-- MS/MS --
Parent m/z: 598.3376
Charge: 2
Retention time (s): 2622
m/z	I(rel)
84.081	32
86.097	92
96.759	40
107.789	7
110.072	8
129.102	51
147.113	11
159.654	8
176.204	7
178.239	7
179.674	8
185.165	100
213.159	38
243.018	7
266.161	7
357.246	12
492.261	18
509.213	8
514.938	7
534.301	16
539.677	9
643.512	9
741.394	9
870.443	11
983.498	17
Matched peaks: {"147.113": "y1 +K", "741.394": "y6", "870.443": "y7 +E", "983.498": "y8 +I", "492.261": "y8++", "213.159": "b2 +LV", "129.102": "y1-H2O", "185.165": "a2", "266.161": "int(HK)", "84.081": "immonium K-NH3", "86.097": "immonium L/I", "110.072": "immonium H"}
Peptide call: LVIEAEHKEK
Probability: 0.90
PTMs: none | Formula: C53H90N14O17 | Share of listed intensity explained: 73% | Backbone bonds with an ion: 4 of 9 | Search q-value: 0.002 | Precursor neutral mass: 1194.661 Da

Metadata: Sample source (organism): Trichoplax sp. H2. Recorded for this sample: material: whole animals. Proteins were subjected to digestion with trypsin. Measured on Q Exactive (HCD).